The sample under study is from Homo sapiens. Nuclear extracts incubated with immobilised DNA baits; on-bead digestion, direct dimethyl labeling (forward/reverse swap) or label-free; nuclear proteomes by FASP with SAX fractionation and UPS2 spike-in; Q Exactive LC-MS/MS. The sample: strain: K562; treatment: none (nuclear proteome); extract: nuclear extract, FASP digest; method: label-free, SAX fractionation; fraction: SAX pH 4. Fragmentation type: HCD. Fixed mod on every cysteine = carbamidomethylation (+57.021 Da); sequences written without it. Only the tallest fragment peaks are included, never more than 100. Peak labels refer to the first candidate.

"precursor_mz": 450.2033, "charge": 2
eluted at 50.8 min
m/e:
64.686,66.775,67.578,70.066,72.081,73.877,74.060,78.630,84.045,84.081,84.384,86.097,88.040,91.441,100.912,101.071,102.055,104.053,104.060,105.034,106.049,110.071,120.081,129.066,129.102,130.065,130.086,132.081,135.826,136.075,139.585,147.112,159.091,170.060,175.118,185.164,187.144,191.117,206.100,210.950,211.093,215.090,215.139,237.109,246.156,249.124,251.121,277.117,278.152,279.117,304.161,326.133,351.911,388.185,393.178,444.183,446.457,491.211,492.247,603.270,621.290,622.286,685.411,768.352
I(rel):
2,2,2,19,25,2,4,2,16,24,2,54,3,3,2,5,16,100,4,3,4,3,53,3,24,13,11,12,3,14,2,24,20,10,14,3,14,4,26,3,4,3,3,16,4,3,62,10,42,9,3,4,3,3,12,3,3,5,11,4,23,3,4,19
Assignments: no assignments
Call: no peptide assigned
Observed mass: 898.392 Da